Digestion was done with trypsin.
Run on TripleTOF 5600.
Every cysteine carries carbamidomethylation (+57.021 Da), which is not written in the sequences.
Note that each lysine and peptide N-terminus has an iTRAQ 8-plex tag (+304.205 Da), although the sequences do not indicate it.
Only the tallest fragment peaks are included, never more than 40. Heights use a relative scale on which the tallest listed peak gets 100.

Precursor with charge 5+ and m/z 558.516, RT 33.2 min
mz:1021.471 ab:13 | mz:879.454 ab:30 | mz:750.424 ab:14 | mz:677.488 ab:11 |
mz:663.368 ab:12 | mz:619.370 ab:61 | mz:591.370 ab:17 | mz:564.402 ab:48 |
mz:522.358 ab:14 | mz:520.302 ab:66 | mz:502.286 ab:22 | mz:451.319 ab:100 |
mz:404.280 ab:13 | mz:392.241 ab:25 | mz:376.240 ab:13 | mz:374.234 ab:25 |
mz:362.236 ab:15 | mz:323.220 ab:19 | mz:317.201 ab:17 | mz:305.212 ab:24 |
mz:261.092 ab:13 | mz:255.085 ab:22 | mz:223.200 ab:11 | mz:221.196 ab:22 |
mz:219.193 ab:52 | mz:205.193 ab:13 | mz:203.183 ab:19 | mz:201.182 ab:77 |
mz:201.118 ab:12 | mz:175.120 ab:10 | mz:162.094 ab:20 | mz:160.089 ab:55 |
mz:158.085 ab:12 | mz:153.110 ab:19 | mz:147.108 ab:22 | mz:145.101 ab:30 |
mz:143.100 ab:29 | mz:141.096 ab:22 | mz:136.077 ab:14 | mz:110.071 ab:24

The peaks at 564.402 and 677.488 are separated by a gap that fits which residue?
Subtraction gives 113.086, which matches the residue mass of leucine or isoleucine (L/I) (113.084).

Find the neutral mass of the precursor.
It comes to 2787.544 Da, via (m/z − 1.00728) × 5.

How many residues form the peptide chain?
Peptide length = 17 residues.

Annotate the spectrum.
305.212: tag ion
392.241: b1
451.319: y1
502.286: b2-H2O
520.302: b2
564.402: y2
591.370: a3
619.370: b3
677.488: y3
879.454: b5

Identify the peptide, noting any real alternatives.
1) SQVMEVGGDKDDEIILK (99%)

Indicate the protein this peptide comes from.
MKI67 FHA domain-interacting nucleolar phosphoprotein (Nifk, Q91VE6), residues 270 to 286.